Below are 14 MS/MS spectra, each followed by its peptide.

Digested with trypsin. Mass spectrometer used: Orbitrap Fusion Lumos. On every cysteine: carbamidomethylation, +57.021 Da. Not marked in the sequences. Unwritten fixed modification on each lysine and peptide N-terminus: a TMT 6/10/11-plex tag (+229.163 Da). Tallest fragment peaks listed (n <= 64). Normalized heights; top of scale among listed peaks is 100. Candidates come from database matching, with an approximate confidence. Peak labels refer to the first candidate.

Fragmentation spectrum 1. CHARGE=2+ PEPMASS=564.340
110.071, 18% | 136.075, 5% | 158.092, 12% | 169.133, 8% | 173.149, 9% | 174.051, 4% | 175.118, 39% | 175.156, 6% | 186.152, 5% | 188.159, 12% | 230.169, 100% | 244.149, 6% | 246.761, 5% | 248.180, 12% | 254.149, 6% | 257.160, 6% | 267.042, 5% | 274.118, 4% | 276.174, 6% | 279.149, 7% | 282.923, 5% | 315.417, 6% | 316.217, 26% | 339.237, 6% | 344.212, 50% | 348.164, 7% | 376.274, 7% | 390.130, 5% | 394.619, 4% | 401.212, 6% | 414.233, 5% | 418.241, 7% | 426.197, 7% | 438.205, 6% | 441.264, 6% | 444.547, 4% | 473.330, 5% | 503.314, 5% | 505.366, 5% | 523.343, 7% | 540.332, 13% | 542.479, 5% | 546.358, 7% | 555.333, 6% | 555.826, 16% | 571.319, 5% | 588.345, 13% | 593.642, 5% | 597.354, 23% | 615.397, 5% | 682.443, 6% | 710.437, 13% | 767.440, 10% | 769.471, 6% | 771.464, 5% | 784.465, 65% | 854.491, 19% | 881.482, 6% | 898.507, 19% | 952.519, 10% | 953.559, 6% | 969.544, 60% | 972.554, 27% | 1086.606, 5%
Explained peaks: y1-NH3 158.09, y1 175.12, intact tag 230.17, internal PVG 254.15, y2-NH3 257.16, a1 316.22, b1 344.21, y4-NH3 401.21, y4 418.24, b2 441.26, b3 540.33, precursor-H2O(2+) 555.33, precursor-NH3(2+) 555.83, y6-NH3 571.32, y6 588.35, b4 597.35, a5 682.44, b5 710.44, y8-NH3 767.44, y8 784.47, b7 854.49, b8 953.56
Top candidate: NPVGLSGVR
Match confidence: 98%

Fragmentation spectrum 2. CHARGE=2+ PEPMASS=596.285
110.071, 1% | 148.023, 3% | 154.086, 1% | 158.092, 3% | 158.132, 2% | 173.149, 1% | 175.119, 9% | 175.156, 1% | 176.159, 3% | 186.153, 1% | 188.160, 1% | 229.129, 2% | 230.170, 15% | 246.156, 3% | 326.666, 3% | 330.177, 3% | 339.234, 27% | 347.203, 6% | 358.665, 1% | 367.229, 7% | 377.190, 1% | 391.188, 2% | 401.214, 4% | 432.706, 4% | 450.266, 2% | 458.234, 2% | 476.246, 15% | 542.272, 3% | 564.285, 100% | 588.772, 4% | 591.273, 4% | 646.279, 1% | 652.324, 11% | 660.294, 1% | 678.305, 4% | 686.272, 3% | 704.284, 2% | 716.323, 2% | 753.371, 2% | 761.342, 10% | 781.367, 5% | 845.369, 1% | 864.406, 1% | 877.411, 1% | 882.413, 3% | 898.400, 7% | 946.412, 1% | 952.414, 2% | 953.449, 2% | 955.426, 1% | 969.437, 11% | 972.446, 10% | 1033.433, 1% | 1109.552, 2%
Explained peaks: imm. H 110.07, y1-NH3 158.09, y1 175.12, y2-NH3 229.13, intact tag 230.17, y2 246.16, y3-NH3 330.18, a1 339.23, y3 347.20, b4(2+) 358.67, b1 367.23, b2-CH4SO 450.27, y4-H2O 458.23, y4 476.25, precursor-CH4SO(2+) 564.29, y5 591.27, b4-CH4SO 652.32, y6-H2O 660.29, y6 678.31, b4 716.32, y7-CH4SO 761.34, b5-CH4SO 781.37, b5 845.37, b6-CH4SO 882.41, b6 946.41, b7-CH4SO 953.45
Top candidate: HM[Oxidation]SDETAR
Match confidence: 99%

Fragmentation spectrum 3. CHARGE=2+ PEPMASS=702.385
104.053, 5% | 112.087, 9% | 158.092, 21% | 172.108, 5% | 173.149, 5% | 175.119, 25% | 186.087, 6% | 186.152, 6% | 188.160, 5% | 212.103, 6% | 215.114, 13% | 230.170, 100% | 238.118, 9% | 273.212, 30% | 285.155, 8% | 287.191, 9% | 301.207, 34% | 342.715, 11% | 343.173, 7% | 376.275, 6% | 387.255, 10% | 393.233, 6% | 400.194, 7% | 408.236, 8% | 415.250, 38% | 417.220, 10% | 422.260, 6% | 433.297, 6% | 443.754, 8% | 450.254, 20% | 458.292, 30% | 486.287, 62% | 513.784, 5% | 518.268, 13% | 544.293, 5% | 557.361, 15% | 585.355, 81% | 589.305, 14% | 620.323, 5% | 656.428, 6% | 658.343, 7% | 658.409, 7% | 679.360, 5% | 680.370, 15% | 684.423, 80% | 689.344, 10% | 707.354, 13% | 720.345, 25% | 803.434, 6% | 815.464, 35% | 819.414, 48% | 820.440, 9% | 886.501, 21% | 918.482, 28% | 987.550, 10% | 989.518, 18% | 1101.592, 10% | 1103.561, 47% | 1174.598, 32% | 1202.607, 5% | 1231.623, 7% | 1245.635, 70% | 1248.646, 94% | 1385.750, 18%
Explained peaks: imm. M 104.05, imm. R-NH3 112.09, y1-NH3 158.09, y1 175.12, internal NA 186.09, y2-NH3 215.11, intact tag 230.17, a1 273.21, internal NAV 285.16, b1 301.21, y4-NH3 343.17, a2 387.26, y5-NH3 400.19, b2 415.25, y5 417.22, a3 458.29, b3 486.29, y6 518.27, a4 557.36, b4 585.36, y7 589.31, a5 656.43, b5 684.42, y8 720.35, b6 815.46, y9 819.41, b7 886.50, y10 918.48, b8 987.55, y11 989.52, b10 1101.59, y12 1103.56
Top candidate: ANAVVMATGGAGR
Match confidence: 99%

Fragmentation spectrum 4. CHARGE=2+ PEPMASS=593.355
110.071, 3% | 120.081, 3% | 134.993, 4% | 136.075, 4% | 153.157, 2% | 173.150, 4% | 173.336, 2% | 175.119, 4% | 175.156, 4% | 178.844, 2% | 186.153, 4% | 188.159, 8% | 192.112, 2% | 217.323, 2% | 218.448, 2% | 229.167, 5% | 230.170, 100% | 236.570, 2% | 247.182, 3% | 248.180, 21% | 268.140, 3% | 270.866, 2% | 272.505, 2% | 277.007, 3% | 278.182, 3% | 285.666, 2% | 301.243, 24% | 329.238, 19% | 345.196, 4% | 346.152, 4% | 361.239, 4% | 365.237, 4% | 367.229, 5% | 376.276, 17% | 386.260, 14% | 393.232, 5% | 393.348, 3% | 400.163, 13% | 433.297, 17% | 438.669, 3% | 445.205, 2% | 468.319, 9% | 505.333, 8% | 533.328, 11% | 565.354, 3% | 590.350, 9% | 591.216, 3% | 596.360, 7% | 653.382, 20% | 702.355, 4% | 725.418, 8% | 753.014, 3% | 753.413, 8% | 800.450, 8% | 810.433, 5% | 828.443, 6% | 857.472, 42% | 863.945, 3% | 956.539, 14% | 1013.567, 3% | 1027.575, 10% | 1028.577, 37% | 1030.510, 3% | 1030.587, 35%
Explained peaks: imm. F 120.08, imm. Y 136.08, intact tag 230.17, a1 301.24, b1 329.24, y1 376.28, b2 386.26, y2 433.30, a3 505.33, b3 533.33, b4 590.35, y3 596.36, y4 653.38, a5 725.42, b5 753.41, y5 800.45, b6 810.43, y6 857.47
Top candidate: VGFGYGK
Match confidence: 99%

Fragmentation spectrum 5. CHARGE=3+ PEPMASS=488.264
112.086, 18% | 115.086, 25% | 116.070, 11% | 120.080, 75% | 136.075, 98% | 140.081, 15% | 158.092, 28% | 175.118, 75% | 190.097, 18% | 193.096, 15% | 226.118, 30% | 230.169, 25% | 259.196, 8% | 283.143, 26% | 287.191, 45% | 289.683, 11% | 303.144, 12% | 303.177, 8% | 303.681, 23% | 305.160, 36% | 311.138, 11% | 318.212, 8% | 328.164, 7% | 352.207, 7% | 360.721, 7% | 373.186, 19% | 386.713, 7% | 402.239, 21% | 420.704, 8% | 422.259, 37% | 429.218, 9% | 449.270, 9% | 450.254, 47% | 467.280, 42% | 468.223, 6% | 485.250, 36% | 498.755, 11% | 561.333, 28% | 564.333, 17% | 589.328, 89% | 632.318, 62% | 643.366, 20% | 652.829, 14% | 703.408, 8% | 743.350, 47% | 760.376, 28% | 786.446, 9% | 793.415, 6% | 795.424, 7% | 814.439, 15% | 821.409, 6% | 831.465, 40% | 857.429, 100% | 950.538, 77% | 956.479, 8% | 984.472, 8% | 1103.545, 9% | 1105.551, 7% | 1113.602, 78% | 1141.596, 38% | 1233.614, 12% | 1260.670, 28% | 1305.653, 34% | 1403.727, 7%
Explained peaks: imm. R-NH3 112.09, imm. F 120.08, imm. Y 136.08, y1-NH3 158.09, y1 175.12, internal PQ 226.12, intact tag 230.17, a1 259.20, internal FY-CO 283.14, b1 287.19, b3(2+) 303.68, y2-NH3 305.16, internal FY 311.14, b4(2+) 352.21, internal PQF 373.19, y6-NH3(2+) 420.70, a2 422.26, y6(2+) 429.22, b2 450.25, y3-NH3 468.22, y3 485.25, y7-NH3(2+) 498.76, b3-NH3 589.33, y4 632.32, b4 703.41, y5-NH3 743.35, y5 760.38, b5-NH3 814.44, b5 831.47, y6 857.43, a7 1113.60, b7 1141.60
Top candidate: GYRPQFYFR
Match confidence: 99%

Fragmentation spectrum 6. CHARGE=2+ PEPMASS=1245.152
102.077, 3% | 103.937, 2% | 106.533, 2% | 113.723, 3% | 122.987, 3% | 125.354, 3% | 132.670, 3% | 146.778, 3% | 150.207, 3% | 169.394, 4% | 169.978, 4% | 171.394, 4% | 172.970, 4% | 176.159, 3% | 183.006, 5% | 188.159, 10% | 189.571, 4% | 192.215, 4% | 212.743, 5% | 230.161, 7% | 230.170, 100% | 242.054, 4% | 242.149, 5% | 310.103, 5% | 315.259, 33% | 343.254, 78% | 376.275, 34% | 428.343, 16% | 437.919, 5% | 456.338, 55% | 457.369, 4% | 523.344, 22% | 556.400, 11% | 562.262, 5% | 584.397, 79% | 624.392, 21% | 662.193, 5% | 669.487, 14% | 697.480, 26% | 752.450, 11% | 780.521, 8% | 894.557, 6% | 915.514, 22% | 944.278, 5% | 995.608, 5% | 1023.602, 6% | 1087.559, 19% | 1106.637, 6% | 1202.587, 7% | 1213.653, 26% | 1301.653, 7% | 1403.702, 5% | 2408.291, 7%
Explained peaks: intact tag 230.17, internal IQ 242.15, a1 315.26, b1 343.25, y1 376.28, a2 428.34, b2 456.34, y2 523.34, a3 556.40, b3 584.40, y3 624.39, a4 669.49, b4 697.48, y4 752.45, b5-CH4SO 780.52, b6-CH4SO 894.56, y5 915.51, b7-CH4SO 1023.60, y7 1087.56, y8 1202.59, y9 1301.65
Top candidate: LIQLM[Oxidation]NETVDGDYQTFK
Match confidence: 99%

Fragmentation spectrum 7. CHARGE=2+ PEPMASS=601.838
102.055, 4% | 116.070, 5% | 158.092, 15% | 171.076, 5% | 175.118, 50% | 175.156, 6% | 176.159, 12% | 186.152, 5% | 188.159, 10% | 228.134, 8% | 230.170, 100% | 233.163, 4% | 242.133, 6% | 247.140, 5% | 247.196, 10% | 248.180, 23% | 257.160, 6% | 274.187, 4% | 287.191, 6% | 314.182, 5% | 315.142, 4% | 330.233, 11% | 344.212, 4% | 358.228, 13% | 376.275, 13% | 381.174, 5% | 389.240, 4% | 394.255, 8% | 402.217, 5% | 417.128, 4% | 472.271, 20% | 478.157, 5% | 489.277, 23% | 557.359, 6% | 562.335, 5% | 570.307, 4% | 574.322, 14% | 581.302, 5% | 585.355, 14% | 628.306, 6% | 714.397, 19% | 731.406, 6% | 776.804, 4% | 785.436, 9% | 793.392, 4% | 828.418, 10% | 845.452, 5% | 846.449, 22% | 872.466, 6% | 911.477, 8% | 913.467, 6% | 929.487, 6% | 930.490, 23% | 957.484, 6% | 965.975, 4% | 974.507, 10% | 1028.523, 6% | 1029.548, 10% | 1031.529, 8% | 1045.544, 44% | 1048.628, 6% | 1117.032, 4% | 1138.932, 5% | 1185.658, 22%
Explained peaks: imm. E 102.06, y1-NH3 158.09, y1 175.12, intact tag 230.17, y2-NH3 257.16, y2 274.19, y3-NH3 314.18, a1 330.23, b1 358.23, b2 472.27, y5 489.28, a3 557.36, b3 585.36, b4 714.40, y7 731.41, b5 785.44, y8-NH3 828.42, y8 845.45, b6 872.47, b7-H2O 911.48, b7 929.49
Top candidate: QNLEASGVR
Match confidence: 99%

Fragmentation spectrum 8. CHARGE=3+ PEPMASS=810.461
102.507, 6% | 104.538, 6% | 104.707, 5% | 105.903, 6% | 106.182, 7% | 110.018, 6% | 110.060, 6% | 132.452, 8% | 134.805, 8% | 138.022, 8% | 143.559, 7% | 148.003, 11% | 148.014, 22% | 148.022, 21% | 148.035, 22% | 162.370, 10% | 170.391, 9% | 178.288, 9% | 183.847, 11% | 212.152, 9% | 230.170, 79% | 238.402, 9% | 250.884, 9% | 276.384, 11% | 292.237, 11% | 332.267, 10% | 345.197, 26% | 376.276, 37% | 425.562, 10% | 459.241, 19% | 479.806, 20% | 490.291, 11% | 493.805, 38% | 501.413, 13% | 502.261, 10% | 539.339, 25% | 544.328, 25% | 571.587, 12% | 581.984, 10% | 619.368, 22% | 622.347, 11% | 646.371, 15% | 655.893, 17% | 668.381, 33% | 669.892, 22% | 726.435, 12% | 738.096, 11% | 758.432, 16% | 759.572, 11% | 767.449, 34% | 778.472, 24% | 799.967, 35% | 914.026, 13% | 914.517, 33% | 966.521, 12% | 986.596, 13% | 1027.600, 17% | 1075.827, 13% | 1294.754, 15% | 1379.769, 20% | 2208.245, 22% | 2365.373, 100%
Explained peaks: intact tag 230.17, b1 345.20, y1 376.28, b2 459.24, b5(2+) 493.81, y2 539.34, a3 544.33, y3 668.38, b10(2+) 758.43, y4 767.45, y5 914.52, b5 986.60, y6 1027.60, y10-CH4SO 1379.77
Top candidate: DNIGKPM[Oxidation]ATLFVEYK
Match confidence: 99%

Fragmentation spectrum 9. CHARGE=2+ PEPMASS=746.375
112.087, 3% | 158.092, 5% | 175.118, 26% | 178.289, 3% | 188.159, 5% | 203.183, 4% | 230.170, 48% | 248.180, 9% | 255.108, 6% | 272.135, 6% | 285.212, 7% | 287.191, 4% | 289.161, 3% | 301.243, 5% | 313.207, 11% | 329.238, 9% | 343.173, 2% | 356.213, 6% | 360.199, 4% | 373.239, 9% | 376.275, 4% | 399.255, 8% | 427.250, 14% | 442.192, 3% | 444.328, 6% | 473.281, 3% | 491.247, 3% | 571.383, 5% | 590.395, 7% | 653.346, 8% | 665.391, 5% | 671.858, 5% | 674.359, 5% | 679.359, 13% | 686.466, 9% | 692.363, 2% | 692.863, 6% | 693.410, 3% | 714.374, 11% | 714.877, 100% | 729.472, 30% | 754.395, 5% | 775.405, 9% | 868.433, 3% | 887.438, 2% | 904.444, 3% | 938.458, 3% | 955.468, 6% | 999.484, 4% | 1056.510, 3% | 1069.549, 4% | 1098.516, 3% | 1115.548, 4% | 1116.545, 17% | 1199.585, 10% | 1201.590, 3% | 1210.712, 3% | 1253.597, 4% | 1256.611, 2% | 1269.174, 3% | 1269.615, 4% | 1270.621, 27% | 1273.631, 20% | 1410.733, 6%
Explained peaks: imm. R-NH3 112.09, y1-NH3 158.09, y1 175.12, intact tag 230.17, y2-NH3 272.14, y2 289.16, y3-NH3 343.17, y3 360.20, b2-CH4SO 427.25, y4 473.28, b2 491.25, b4-CH4SO 653.35, y6 674.36, precursor-CH4SO(2+) 714.37, b5-CH4SO 754.40, y7 775.41, b6-CH4SO 868.43, y8 904.44, b7-CH4SO 955.47, y10-NH3 1098.52, y10 1115.55
Top candidate: M[Oxidation]NPETNSIANR
Match confidence: 90%

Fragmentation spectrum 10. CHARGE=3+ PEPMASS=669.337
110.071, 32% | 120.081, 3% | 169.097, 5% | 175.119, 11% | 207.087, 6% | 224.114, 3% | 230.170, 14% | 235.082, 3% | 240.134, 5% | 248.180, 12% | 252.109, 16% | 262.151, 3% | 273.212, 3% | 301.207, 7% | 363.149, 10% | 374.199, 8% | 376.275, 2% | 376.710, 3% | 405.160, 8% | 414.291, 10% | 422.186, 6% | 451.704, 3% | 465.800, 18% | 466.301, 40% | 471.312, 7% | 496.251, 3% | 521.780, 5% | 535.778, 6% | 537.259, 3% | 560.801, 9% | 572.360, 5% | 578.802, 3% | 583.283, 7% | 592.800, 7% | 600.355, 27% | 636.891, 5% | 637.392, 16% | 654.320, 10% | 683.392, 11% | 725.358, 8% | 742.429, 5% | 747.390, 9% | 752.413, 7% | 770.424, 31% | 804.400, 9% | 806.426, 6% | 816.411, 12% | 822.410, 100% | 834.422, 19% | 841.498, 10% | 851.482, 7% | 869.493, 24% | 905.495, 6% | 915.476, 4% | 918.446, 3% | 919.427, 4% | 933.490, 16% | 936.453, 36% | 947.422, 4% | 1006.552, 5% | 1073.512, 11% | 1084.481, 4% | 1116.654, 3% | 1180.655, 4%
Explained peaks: imm. H 110.07, imm. F 120.08, internal PA 169.10, y1 175.12, internal HN-CO 224.11, intact tag 230.17, internal PAA 240.13, internal HN 252.11, y2 262.15, a1 273.21, b1 301.21, b2 414.29, b3 471.31, y4 496.25, b8(2+) 535.78, y10(2+) 537.26, a4 572.36, y5 583.28, b9(2+) 592.80, b4 600.36, y6 654.32, b5-CH4SO 683.39, y7 725.36, b5 747.39, b6-CH4SO 770.42, y8-H2O 804.40, a6 806.43, b6-H2O 816.41, y8 822.41, b6 834.42, b7-CH4SO 869.49, a7 905.50, b7-H2O 915.48, y9-H2O 918.45, y9-NH3 919.43, b7 933.49, y9 936.45, b8-CH4SO 1006.55, y10 1073.51
Top candidate: ALGEM[Oxidation]SVHNPAASSFSR
Match confidence: 99%

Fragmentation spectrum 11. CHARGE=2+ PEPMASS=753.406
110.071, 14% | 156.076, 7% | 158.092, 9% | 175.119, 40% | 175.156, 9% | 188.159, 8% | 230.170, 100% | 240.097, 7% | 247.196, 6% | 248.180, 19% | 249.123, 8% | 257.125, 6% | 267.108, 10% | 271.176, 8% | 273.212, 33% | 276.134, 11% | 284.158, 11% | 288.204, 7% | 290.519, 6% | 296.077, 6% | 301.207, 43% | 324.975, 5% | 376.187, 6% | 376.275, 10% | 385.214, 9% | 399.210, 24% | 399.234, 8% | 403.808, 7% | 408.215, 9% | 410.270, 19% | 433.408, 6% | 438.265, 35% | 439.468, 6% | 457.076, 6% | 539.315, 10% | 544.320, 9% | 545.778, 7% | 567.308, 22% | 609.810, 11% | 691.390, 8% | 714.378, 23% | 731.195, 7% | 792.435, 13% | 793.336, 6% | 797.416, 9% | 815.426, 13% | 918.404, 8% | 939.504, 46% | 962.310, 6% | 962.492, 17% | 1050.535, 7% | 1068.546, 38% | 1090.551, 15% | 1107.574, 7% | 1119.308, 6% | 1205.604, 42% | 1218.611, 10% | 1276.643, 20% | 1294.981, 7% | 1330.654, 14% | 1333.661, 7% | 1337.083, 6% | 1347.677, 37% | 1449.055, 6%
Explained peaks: imm. H 110.07, y1-NH3 158.09, y1 175.12, intact tag 230.17, internal FT 249.12, internal QQ 257.13, internal HE 267.11, y2-NH3 271.18, a1 273.21, internal FQ 276.13, y2 288.20, b1 301.21, b5-H2O(2+) 399.21, y3-NH3 399.23, b5(2+) 408.22, a2 410.27, b2 438.27, a3 539.32, y4 544.32, b7(2+) 545.78, b3 567.31, b8(2+) 609.81, y5 691.39, b4 714.38, y6 792.44, b5-H2O 797.42, b5 815.43, y7 939.50, b6 962.49, y8-H2O 1050.54, y8 1068.55, b7 1090.55, y9 1205.60, b8 1218.61
Top candidate: AHEFTFQQLR
Match confidence: 99%

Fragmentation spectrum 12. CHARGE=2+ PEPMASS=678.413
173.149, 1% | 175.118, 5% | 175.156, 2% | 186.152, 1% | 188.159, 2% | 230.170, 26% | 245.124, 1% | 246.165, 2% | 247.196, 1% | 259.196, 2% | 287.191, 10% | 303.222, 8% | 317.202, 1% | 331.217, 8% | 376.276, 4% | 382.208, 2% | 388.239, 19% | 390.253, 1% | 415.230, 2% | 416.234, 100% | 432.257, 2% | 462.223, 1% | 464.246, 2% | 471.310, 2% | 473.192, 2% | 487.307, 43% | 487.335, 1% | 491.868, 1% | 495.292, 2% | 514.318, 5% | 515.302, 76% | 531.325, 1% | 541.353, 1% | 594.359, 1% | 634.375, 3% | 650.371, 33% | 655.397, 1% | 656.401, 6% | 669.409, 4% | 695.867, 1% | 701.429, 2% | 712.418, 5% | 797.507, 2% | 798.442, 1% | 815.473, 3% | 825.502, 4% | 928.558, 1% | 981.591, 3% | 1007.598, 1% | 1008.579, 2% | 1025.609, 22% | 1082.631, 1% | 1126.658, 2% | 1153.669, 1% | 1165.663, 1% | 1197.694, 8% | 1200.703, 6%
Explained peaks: y1 175.12, intact tag 230.17, y2-NH3 245.12, a1 303.22, b1 331.22, y4-NH3 415.23, y4 432.26, y5 531.33, b3 541.35, b4 655.40, precursor-H2O(2+) 669.41, y7 701.43, b5 712.42, a6 797.51, y8-NH3 798.44, y8 815.47, b6 825.50, y9 928.56, b8 981.59, y10-H2O 1007.60, y10-NH3 1008.58, y10 1025.61
Top candidate: TPLNGIVGLSR
Match confidence: 99%

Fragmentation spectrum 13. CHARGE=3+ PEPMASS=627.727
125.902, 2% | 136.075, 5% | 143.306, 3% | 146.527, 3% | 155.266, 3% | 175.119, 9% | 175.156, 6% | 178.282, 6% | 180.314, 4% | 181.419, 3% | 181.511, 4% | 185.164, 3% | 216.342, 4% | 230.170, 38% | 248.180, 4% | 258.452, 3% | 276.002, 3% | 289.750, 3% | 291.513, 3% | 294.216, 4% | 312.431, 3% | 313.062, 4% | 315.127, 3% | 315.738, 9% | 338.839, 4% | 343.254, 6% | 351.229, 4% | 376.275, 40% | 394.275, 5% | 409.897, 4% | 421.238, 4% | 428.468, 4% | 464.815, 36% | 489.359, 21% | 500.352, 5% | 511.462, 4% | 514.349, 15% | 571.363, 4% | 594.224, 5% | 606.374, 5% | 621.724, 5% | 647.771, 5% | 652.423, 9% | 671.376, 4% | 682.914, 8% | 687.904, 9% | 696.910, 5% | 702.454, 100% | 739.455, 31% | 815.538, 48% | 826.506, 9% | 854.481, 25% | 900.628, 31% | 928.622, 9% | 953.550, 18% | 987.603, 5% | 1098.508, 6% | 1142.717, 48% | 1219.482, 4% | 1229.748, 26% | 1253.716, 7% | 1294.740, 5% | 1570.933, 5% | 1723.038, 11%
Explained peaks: imm. Y 136.08, intact tag 230.17, b1(2+) 294.22, y1 376.28, b4(2+) 464.82, y2 489.36, b5(2+) 514.35, b7-H2O(2+) 606.37, precursor-H2O(3+) 621.72, y3 652.42, b8-H2O(2+) 687.90, b8(2+) 696.91, b2 702.45, y4 739.46, b3 815.54, y5 854.48, a4 900.63, b4 928.62, y6 953.55, b6 1142.72, b7 1229.75, y9 1294.74
Top candidate: KDLIVDSYIK
Match confidence: 99%

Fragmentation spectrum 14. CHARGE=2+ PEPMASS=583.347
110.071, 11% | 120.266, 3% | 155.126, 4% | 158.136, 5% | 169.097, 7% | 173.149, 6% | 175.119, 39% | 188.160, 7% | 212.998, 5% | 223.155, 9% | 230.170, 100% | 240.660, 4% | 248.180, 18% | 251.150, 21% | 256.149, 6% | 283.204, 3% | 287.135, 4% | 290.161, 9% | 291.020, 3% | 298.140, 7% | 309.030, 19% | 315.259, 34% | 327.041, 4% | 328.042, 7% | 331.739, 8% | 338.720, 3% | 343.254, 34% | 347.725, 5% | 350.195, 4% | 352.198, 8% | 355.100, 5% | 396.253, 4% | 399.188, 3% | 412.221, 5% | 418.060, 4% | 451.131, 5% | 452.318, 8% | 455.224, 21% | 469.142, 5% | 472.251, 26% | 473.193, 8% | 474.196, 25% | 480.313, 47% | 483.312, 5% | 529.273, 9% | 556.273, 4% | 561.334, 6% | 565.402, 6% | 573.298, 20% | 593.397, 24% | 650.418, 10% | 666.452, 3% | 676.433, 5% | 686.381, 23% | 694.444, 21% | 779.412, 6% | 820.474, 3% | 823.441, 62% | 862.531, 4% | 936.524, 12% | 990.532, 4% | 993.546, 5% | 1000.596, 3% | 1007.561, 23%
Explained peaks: imm. H 110.07, internal PA 169.10, y1 175.12, internal HL-CO 223.16, intact tag 230.17, internal HL 251.15, y2-NH3 287.14, internal PAE 298.14, a1 315.26, b4-H2O(2+) 338.72, b1 343.25, b4(2+) 347.73, internal HLT 352.20, b5(2+) 396.25, internal TPAE 399.19, y7(2+) 412.22, a2 452.32, y4-NH3 455.22, y4 472.25, b2 480.31, y5-NH3 556.27, a3 565.40, y5 573.30, b3 593.40, a4 666.45, b4-H2O 676.43, y6 686.38, b4 694.44, y7 823.44, b6 862.53
Top candidate: IHLTPAER
Match confidence: 99%